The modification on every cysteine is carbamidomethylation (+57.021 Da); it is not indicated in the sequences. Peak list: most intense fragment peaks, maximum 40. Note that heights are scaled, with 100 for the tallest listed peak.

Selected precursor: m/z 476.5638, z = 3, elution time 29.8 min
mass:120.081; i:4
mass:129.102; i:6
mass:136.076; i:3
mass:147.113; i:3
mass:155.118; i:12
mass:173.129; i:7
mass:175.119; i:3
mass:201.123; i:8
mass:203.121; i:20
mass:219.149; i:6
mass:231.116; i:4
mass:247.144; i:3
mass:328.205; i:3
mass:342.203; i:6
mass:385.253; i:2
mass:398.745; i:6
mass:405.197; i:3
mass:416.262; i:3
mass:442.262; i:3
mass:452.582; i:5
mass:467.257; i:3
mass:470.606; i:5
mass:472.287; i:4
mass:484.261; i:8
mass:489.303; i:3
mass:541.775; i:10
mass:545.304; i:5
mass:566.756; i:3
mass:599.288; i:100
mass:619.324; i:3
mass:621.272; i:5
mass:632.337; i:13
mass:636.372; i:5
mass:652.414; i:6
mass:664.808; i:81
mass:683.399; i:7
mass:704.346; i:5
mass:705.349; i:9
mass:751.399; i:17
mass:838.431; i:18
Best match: VMDDQYRTLMR - 99%
PTMs: none | Chemical formula: C59H98N18O19S2 | Monoisotopic mass: 1426.6697 Da | Precursor error: -0.1 ppm | Share of listed intensity explained: 55% | Cleavages seen: 5 of 10 | Measured neutral mass: 1426.670 Da | Residues whose order the peaks leave open: Q5-M10
Peak identities:
ion	m/z
immonium Y	136.076
y1	175.119
a2	203.121
b2	231.116
y7^2	484.261
y8^2	541.775
y9^2	599.288
y10^2	664.808

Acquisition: Experimental condition: run type: standard. Fragmentation mode: HCD. Sample: chemically synthesised peptides.